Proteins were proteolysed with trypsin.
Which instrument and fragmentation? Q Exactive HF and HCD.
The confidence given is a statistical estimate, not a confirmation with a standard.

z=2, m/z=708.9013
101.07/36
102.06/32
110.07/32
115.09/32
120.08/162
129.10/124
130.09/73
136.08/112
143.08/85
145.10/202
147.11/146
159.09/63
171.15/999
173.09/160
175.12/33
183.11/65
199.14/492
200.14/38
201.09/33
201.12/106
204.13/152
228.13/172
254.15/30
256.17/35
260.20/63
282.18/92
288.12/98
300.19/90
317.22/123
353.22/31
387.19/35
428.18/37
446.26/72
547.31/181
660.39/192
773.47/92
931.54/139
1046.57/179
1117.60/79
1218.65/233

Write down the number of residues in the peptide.
14 residues.

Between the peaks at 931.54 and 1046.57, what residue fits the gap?
A difference of 115.03 is observed; it matches aspartate (D), residue mass 115.03.

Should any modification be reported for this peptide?
No reportable modification.

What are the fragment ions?
147.11 = y1 +K | 204.13 = y2 +G | 317.22 = y3 +L | 446.26 = y4 +E | 547.31 = y5 +T | 660.39 = y6 +L | 773.47 = y7 +I | 931.54 = y9 +SA | 1046.57 = y10 +D | 1117.60 = y11 +A | 1218.65 = y12 +T | 199.14 = b2 +VV | 300.19 = b3 +T | 129.10 = y1-H2O | 130.09 = y1-NH3 | 282.18 = b3-H2O | 353.22 = b4-H2O | 171.15 = a2 | 145.10 = TA-CO internal | 173.09 = TA internal | 183.11 = VT-H2O internal | 201.12 = VT internal | 288.12 = TAD internal | 387.19 = VTAD internal | 102.06 = immonium E

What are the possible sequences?
VVTADSAILTELGK
Estimated probability: 0.99

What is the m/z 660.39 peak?
m/z 660.39 is labelled y6, which refers to the last 6 residues (LTELGK), charge 1+.

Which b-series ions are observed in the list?
b2 and b3.

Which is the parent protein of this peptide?
Uncharacterized protein (PCOR1329_LOCUS6393, A0ABN9PVG4, Prorocentrum cordatum), residues 79 to 92.